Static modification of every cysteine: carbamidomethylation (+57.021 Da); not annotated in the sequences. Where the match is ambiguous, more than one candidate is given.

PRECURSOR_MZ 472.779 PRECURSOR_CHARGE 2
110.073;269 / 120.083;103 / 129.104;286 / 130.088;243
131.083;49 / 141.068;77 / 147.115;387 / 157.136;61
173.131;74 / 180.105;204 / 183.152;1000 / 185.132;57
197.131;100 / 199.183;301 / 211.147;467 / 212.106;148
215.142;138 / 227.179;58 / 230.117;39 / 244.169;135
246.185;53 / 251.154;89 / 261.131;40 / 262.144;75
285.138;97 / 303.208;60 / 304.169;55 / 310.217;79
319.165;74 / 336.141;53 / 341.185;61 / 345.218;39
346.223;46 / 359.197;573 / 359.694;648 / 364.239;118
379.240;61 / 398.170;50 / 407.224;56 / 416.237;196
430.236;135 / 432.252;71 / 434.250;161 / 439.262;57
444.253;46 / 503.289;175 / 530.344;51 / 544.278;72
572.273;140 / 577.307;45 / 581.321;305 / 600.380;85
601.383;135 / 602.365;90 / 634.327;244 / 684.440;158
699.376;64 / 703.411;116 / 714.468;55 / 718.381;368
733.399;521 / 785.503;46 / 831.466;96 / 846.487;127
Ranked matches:
#1 ILHFMGVK	confident
Modified residues: none; Elemental formula: C45H73N11O9S; Backbone bonds with an ion: 7 of 7; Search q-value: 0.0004; Neutral mass: 943.543 Da; Order taken from the database: none
Peak labels:
147.115	y1+
246.185	y2+
303.208	y3+
434.250	y4+
581.321	y5+
718.381	y6+
359.694	y6++
831.466	y7+
416.237	y7++
227.179	b2+
364.239	b3+
699.376	b6+
129.104	y1-H2O+
130.088	y1-NH3+
341.185	b6-H2O++
199.183	a2+
336.141	int FMG
110.073	Imm-H
120.083	Imm-F
Looks chimeric with: ELTVALGDK, 2+, precursor 473.27. Ions: y2+ 262.144, y3+ 319.165, y4+ 432.252, y5+ 503.289, y7+ 703.411

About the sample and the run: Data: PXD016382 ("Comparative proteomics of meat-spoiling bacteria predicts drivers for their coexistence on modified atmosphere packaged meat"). Sample details: material: bacterial cells; medium: meat simulation medium; time: exponential growth phase. The peptides come from proteins digested with trypsin. Mass spectrometer: Q Exactive HF-X. Fragmentation method: HCD.